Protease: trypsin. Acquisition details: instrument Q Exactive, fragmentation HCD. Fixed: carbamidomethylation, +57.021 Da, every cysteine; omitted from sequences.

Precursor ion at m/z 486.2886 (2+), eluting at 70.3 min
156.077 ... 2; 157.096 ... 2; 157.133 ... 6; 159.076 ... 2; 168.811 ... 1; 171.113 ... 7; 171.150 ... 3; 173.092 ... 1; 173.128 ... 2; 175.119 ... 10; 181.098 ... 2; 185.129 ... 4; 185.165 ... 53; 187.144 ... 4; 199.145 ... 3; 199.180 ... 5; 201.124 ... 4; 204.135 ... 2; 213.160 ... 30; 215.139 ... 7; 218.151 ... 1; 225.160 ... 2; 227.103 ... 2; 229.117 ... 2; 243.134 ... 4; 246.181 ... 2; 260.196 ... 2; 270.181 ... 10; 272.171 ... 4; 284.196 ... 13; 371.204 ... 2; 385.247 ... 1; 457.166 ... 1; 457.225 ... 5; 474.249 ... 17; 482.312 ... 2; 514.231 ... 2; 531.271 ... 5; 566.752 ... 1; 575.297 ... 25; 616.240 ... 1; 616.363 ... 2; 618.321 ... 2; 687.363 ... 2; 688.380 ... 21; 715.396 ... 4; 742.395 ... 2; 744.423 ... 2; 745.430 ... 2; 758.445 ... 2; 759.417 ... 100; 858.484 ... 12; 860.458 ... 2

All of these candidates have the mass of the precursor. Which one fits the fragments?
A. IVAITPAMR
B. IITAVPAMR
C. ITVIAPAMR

IVAITPAMR (A).

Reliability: firm
Identified fragments: [(157.133, "internal AI-CO"), (171.113, "internal VA"), (175.119, "y1"), (185.129, "internal AI"), (185.165, "a2"), (187.144, "internal IT-CO"), (213.160, "b2"), (215.139, "internal IT"), (229.117, "y4-NH3²⁺"), (284.196, "b3"), (371.204, "y7-H2O²⁺"), (385.247, "internal VAIT"), (457.225, "y4-NH3"), (474.249, "y4"), (575.297, "y5"), (688.380, "y6"), (742.395, "y7-NH3"), (759.417, "y7"), (858.484, "y8")]